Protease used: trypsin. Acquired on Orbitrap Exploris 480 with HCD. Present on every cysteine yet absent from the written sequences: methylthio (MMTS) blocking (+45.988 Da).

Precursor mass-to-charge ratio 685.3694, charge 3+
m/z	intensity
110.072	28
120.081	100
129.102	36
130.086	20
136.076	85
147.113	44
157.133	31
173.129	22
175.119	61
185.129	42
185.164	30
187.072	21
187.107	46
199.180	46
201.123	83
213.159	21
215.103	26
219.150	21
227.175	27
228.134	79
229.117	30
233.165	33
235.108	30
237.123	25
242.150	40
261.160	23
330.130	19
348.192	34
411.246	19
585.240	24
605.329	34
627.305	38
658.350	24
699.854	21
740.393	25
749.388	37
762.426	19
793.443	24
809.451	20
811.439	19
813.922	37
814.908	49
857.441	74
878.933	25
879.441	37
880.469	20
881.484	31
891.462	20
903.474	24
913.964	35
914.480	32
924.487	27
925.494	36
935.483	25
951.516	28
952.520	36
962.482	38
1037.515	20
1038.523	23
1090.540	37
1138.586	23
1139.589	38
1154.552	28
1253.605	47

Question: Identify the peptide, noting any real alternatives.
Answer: GGLLSFLLYQEEVGHHVR (confidence 99%)

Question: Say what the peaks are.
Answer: y1 (175.119), y3 (411.246), y5 (605.329), y8 (962.482), y9 (1090.540), y10 (1253.605), y10(2+) (627.305), y12(2+) (740.393), y13(2+) (813.922), y14(2+) (857.441), b3 (228.134), int LSF (348.192), imm(H) (110.072), imm(F) (120.081), imm(Y) (136.076)

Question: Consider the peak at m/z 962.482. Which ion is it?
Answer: It is y8 at m/z 962.482: the last 8 residues (EEVGHHVR), charge 1+.

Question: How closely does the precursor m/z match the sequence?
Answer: We calculate m/z 685.3654, so the error is +5.8 ppm.

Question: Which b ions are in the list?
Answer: b3.